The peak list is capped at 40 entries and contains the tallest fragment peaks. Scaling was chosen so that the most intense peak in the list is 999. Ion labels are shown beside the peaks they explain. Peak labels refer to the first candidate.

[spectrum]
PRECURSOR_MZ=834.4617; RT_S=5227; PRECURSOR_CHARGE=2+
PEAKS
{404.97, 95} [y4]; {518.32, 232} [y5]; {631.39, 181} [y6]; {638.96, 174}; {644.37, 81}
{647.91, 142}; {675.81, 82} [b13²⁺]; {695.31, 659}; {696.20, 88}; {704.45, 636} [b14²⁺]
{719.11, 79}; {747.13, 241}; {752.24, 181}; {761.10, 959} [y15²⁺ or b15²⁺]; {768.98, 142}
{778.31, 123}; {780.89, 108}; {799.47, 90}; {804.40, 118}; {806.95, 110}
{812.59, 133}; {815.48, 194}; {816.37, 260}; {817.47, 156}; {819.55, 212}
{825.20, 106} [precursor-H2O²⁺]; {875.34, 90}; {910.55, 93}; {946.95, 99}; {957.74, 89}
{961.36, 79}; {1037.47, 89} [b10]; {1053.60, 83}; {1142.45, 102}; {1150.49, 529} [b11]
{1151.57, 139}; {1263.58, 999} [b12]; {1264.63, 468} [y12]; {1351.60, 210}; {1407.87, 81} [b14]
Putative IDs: {"FGAQLAHIQALISGIE": "near certain, 99%"}
Molecular formula: C76H122N20O22
Precursor mass error: +2.8 ppm
Share of listed intensity explained: 51%
Cleavages seen: 6 of 15
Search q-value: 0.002
Organism: Homo sapiens
Cleavage: one end was not made by the enzyme
Stretches of unproven order: F1-Q4, L5-A10, I15-E16

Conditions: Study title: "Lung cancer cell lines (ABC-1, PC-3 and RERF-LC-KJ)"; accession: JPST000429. This sample is of Homo sapiens origin. Recorded for this sample: strain: RERF-LC-KJ; material: cells; health: lung adenocarcinoma. Proteolysis: trypsin. Instrument: LTQ Orbitrap (fragmentation by CID). MS2 resolution: low (0.5 m/z tolerance).